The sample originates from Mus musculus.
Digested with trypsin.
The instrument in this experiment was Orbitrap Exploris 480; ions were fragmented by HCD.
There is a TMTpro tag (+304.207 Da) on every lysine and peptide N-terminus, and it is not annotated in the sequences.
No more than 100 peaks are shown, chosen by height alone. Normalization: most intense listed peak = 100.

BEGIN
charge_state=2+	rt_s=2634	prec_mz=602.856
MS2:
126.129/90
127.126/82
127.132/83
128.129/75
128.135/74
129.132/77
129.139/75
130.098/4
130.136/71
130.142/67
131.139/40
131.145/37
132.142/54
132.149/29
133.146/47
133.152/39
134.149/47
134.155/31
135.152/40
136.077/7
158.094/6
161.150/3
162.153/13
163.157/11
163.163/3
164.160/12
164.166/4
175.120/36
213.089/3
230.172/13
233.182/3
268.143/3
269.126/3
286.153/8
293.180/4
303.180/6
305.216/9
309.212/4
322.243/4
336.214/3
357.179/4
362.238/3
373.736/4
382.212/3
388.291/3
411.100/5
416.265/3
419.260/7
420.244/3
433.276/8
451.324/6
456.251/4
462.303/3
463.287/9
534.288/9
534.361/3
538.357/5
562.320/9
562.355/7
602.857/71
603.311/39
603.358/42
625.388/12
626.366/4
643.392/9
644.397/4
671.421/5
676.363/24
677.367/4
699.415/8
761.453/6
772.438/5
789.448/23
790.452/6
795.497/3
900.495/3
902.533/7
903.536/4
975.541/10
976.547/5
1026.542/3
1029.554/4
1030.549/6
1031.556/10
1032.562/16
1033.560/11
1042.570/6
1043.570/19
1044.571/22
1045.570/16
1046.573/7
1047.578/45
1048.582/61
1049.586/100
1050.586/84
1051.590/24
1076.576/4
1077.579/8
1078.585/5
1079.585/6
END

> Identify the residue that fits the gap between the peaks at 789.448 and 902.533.
Gap of 113.085 observed, consistent with residue mass 113.084 for leucine or isoleucine (L/I).

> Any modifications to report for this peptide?
No modification to report.

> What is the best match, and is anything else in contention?
QENLLQR
Confidence: 99%

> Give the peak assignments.
126.129 -> reporter ion, 127.126 -> reporter ion, 127.132 -> reporter ion, 128.129 -> reporter ion, 128.135 -> reporter ion, 129.132 -> reporter ion, 129.139 -> reporter ion, 130.136 -> reporter ion, 130.142 -> reporter ion, 131.139 -> reporter ion, 131.145 -> reporter ion, 132.142 -> reporter ion, 132.149 -> reporter ion, 133.146 -> reporter ion, 133.152 -> reporter ion, 134.149 -> reporter ion, 134.155 -> reporter ion, 135.152 -> reporter ion, 158.094 -> y1-NH3, 175.120 -> y1, 286.153 -> y2-NH3, 303.180 -> y2, 305.216 -> tag ion, 357.179 -> internal ENL, 416.265 -> y3, 433.276 -> b1, 562.320 -> b2, 602.857 -> precursor(2+), 603.358 -> precursor(2+) 13C, 626.366 -> y5-NH3, 643.392 -> y5, 644.397 -> y5 13C, 676.363 -> b3, 677.367 -> b3 13C, 761.453 -> a4, 772.438 -> y6, 789.448 -> b4, 790.452 -> b4 13C, 902.533 -> b5, 903.536 -> b5 13C

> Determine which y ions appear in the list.
y1, y2, y3, y5 and y6.

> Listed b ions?
b1, b2, b3, b4 and b5.